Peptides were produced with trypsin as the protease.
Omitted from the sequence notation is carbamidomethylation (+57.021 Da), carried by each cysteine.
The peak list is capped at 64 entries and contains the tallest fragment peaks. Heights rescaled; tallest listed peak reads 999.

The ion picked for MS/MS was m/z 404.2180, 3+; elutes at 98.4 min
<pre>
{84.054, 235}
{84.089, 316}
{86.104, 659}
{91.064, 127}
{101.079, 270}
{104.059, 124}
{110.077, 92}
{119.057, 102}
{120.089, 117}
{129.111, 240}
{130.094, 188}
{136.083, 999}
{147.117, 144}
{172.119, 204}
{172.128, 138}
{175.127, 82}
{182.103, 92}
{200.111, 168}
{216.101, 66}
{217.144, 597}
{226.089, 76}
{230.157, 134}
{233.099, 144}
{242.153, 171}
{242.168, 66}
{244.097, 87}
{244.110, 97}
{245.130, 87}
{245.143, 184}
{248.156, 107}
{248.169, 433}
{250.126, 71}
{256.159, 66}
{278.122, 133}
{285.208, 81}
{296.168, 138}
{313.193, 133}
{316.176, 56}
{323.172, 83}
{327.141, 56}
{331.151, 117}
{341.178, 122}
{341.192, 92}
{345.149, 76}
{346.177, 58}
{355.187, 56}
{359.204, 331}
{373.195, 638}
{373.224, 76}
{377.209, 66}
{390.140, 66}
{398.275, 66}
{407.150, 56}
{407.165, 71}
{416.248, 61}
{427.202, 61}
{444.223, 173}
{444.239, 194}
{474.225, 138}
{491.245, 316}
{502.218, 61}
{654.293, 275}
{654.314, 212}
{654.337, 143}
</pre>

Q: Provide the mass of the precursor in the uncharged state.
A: First m/z − 1.00728, then × 3: 1209.632 Da.

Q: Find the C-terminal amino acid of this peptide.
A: Lysine [K].

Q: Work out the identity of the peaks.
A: 248.156 y2 +TK, 377.209 y3 +E, 491.245 y4 +N, 654.314 y5 +Y, 245.130 b2 +ML, 373.195 b3 +Q, 444.223 b4 +A, 474.225 y4-NH3, 427.202 b4-NH3

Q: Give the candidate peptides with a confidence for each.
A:
1. MLQAIYNETK (0.99)